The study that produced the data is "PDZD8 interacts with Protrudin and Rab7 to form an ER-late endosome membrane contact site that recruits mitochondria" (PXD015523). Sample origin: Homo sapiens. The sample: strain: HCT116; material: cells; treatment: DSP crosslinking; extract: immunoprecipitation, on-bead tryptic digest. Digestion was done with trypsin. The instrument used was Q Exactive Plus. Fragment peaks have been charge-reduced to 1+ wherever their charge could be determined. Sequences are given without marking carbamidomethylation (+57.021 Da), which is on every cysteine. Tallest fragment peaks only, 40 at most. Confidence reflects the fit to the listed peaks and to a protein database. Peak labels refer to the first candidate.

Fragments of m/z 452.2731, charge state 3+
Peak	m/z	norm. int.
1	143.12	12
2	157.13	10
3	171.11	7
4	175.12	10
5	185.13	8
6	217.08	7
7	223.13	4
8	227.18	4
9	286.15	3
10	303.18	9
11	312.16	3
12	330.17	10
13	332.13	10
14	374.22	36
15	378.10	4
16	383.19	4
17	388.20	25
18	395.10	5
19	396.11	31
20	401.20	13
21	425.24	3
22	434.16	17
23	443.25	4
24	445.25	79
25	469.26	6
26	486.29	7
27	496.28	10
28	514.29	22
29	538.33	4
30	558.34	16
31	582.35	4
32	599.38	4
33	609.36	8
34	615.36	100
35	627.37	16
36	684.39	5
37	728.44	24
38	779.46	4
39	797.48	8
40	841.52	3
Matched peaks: 175.12 y1 | 303.18 y2 | 374.22 y3 | 445.25 y4 | 223.13 y4(2+) | 558.34 y5 | 615.36 y6 | 728.44 y7 | 841.52 y8 | 185.13 b2 | 401.20 b4 | 514.29 b5 | 627.37 b6 | 797.48 b8 | 286.15 y2-NH3 | 383.19 b4-H2O | 496.28 b5-H2O | 609.36 b6-H2O | 779.46 b8-H2O | 157.13 a2 | 486.29 a5 | 599.38 a6 | 143.12 int LG-CO | 171.11 int LG | 217.08 int SE | 227.18 int LL | 312.16 int SEL-H2O | 330.17 int SEL | 443.25 int SELL
Shortlist: {"LASELLLGLAAQR": 0.99}
Chemical formula: C60H107N17O18 | Calculated mass: 1353.7980 Da | Intensity explained: 80% | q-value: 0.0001 | Protein match: Probable E3 ubiquitin-protein ligase HERC1 (HERC1, Q15751) | Residues: 246-258